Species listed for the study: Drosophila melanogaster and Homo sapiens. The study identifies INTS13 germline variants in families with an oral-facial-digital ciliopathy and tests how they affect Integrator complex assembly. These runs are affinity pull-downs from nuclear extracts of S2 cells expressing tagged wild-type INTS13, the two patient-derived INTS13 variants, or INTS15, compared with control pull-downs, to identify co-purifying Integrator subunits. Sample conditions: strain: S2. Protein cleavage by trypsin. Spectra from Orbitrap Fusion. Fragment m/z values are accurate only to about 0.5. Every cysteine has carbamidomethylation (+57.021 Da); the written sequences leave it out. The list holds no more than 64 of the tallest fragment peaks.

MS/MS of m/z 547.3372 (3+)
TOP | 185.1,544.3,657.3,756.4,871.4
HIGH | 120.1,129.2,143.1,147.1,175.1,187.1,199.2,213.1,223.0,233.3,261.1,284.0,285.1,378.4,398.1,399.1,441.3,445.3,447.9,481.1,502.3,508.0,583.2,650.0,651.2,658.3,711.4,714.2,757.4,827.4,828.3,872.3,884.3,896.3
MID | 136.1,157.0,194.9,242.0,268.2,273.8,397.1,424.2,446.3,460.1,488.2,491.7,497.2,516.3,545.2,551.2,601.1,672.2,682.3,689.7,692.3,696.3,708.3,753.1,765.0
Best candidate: VLALTTDVAVIVNAIK - near certain
Molecular formula: C75H134N18O22
Calculated mass: 1638.9920 Da
Explained intensity: 43%
Bonds covered: 9 of 15
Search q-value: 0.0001
Observed mass: 1638.990 Da
Ion assignments:
  147.1 y1
  185.1 a2
  213.1 b2
  223.0 y4++
  284.0 b3
  397.1 b4
  445.3 y4
  544.3 y5
  545.2 y5 isotope
  657.3 y6
  658.3 y6 isotope
  696.3 b7-H2O
  714.2 y14++ or b7
  756.4 y7
  757.4 y7 isotope
  827.4 y8
  828.3 y8 isotope